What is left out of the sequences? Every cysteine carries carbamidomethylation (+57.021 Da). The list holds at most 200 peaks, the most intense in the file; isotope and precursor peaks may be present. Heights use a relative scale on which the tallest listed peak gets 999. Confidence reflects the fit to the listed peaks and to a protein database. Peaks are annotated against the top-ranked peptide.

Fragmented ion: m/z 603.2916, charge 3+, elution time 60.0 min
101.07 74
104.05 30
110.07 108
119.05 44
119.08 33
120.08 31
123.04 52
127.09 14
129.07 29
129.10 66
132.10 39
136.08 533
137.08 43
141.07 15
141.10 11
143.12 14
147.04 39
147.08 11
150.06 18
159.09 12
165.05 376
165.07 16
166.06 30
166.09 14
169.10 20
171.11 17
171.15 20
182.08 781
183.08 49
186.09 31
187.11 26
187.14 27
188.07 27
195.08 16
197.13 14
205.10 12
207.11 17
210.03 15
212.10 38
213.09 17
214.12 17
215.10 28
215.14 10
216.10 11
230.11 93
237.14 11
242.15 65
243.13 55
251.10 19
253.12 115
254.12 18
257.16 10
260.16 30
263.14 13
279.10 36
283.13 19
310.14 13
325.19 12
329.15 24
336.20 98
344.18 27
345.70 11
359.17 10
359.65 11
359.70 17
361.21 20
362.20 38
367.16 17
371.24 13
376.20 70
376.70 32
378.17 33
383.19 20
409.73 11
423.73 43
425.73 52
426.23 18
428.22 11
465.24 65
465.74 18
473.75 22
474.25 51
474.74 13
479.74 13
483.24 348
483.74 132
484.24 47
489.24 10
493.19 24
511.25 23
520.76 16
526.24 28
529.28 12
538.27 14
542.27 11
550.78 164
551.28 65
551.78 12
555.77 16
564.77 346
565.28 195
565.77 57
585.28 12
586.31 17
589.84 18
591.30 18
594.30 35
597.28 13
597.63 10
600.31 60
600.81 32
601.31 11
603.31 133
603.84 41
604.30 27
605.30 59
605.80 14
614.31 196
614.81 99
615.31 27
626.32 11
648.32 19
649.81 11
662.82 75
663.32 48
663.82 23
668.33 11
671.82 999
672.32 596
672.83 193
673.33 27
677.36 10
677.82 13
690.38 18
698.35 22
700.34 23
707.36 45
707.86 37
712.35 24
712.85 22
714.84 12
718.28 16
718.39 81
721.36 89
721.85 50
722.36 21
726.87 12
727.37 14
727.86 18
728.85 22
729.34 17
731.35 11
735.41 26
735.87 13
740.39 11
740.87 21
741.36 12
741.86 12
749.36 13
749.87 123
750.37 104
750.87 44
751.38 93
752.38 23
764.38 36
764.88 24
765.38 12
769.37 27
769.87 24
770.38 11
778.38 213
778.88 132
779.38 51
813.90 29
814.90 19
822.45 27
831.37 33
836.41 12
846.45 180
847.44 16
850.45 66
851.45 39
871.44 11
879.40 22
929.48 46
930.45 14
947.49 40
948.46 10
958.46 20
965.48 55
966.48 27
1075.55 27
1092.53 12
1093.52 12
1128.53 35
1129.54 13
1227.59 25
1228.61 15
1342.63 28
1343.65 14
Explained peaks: y1 +Y (182.08) | y2 +A (253.12) | y3 +G (310.14) | y4 +G (367.16) | b2 +TI (215.14) | b3 +R (371.24) | b6 +NEH (751.38) | b6^2 (376.20) | b7 +V (850.45) | b7^2 (425.73) | b8 +D (965.48) | b8^2 (483.24) | b9 +Y (1128.53) | b9^2 (564.77) | b10^2 +V (614.31) | b11 +D (1342.63) | b11^2 (671.82) | b12^2 +V (721.36) | b13^2 +G (749.87) | b14^2 +G (778.38) | b15^2 +A (813.90) | b2-H2O (197.13) | b8-NH3 (948.46) | b8-NH3^2 (474.74) | b9-H2O^2 (555.77) | b10-H2O^2 (605.30) | b11-H2O^2 (662.82) | b12-H2O^2 (712.35) | b13-H2O^2 (740.87) | b14-H2O^2 (769.37) | a2 (187.14) | a7 (822.45) | internal GA-CO (101.07) | internal GA (129.07) | internal GGA (186.09) | internal VD-CO (187.11) | internal VGG (214.12) | internal VD (215.10) | internal HV (237.14) | internal DY-CO (251.10) | internal YV (263.14) | internal DY (279.10) | internal DVGG (329.15) | internal VDY (378.17) | internal DYVD (493.19) | imm. H (110.07) | imm. Y (136.08) | imm. Y 13C (137.08) | y1 13C (183.08) | y2 13C (254.12) | b6^2 13C (376.70) | b7^2 13C (426.23) | b8^2 13C (483.74) | b8^2 13C2 (484.24) | b9^2 13C (565.28) | b9^2 13C2 (565.77) | b10^2 13C (614.81) | b10^2 13C2 (615.31) | b11-H2O^2 13C (663.32) | b11-H2O^2 13C2 (663.82) | b11^2 13C (672.32) | b11^2 13C2 (672.83) | b11^2 13C3 (673.33) | b12-H2O^2 13C (712.85) | b12^2 13C (721.85) | b12^2 13C2 (722.36) | b13-H2O^2 13C (741.36) | b13-H2O^2 13C2 (741.86) | b13^2 13C (750.37) | b13^2 13C2 (750.87) | b6 13C (752.38) | b14-H2O^2 13C (769.87) | b14^2 13C (778.88) | b14^2 13C2 (779.38) | b7 13C (851.45) | b8 13C (966.48) | b9 13C (1129.54) | b11 13C (1343.65)
Proposed peptides:
1. TIRNEHVDYVDVGGAY: 99%
PTMs: none; Formula: C79H118N22O27; Error: -0.4 ppm; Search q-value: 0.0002; Protein: Amine oxidase [flavin-containing] A (MAOA, P21397); Protein positions: 54-69; Organism: Homo sapiens; Measured neutral mass: 1806.853 Da; Residues whose order the peaks leave open: T1-I2, N4-H6

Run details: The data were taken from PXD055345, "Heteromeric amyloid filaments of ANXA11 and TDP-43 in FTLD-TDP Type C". Organism of origin: Homo sapiens. Sample details: material: prefrontal cortex, sarkosyl-insoluble filament extract; clinical group: FTLD-TDP type C; extract: sarkosyl-insoluble, chymotrypsin digest; fraction: 2. The digesting enzyme was chymotrypsin. Spectra from Q Exactive Plus, fragmentation method HCD.